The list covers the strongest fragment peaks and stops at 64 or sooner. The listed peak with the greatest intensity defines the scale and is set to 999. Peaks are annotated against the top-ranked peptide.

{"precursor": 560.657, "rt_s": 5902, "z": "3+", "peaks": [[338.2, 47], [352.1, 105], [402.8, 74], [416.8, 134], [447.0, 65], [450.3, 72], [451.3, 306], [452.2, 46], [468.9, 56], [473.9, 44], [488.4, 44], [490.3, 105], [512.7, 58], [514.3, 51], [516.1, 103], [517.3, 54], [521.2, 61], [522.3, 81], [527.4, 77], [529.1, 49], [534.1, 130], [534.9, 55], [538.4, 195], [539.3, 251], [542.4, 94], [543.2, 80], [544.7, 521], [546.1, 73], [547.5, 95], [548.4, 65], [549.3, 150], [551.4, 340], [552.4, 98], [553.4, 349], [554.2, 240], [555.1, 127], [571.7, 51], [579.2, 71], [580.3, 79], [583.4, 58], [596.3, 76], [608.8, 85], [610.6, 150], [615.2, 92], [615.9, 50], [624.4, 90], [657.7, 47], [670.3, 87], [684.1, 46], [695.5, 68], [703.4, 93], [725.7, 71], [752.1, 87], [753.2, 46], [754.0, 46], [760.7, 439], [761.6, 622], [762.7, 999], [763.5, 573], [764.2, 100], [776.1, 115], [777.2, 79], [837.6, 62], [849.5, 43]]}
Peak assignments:
- y1, 451.3
- y2, 538.4
- y7++, 610.6
- b4++, 416.8
- b5++, 490.3
- b3, 703.4
- b7++, 615.2
- y1 iso1, 452.2
Best hit: (tmtpro)-RLEEFYSK(tmtpro)
Assignment confidence: very high, 99%
Modified residues: a TMTpro tag on the N-terminus and a TMTpro tag on K8
Cleavages seen: 6 of 7
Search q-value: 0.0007
Protein's organism: Homo sapiens
Precursor neutral mass: 1678.949 Da
Residues the ladder does not order: L2-E3

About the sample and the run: Sample origin: Homo sapiens. Recorded for this sample: strain: HEK293A; material: cells; extract: streptavidin pulldown of biotinylated proteins; multiplexed conditions: Galphaq(Q209L)-TurboID, Galphaq(wild type)-TurboID, TurboID-CaaX control. Digestion of the proteins employed trypsin. MS/MS on Orbitrap Fusion, fragmentation by CID. Fragments were measured at unit resolution, so match them within 0.5 m/z.